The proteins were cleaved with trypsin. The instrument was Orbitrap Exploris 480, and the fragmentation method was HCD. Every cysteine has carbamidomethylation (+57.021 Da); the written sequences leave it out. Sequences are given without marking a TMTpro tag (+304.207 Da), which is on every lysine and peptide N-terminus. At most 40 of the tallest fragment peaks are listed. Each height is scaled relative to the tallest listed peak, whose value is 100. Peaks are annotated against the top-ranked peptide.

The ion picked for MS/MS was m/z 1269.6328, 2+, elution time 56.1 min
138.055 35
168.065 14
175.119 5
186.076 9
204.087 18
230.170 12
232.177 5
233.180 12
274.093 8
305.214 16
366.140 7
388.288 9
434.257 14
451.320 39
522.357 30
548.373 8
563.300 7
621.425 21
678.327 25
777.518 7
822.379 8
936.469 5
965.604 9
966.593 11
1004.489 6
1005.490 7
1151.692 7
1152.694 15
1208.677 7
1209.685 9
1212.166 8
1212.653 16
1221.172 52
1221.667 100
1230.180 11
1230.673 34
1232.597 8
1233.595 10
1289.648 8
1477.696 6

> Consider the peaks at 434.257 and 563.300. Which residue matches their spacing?
The difference is 129.043, which corresponds to glutamate (E), residue mass 129.043.

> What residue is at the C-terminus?
Lysine, symbol K.

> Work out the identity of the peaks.
y1 451.320, y2 522.357, y3 621.425, y5 777.518, y7 965.604, y10 1208.677, b1 434.257, b2 563.300, b3 678.327, b5 822.379, b7-H3PO4 1004.489, b9-H3PO4 1232.597, tag ion 305.214, b7-H3PO4 iso1 1005.490, y10 iso1 1209.685, b9-H3PO4 iso1 1233.595

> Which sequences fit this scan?
EEDGSLS[+79.9663]LDGADSTGVVAK
How sure: 90%
Also possible: EEDGS[+79.9663]LSLDGADSTGVVAK - 10%
Localization is not certain.

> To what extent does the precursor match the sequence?
Computed m/z 1269.6270, giving +4.5 ppm error.

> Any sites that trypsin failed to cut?
No.

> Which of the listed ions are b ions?
b1, b2, b3 and b5.

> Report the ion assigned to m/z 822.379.
The peak at m/z 822.379 belongs to b5, i.e. the first 5 residues (EEDGS), charge 1+.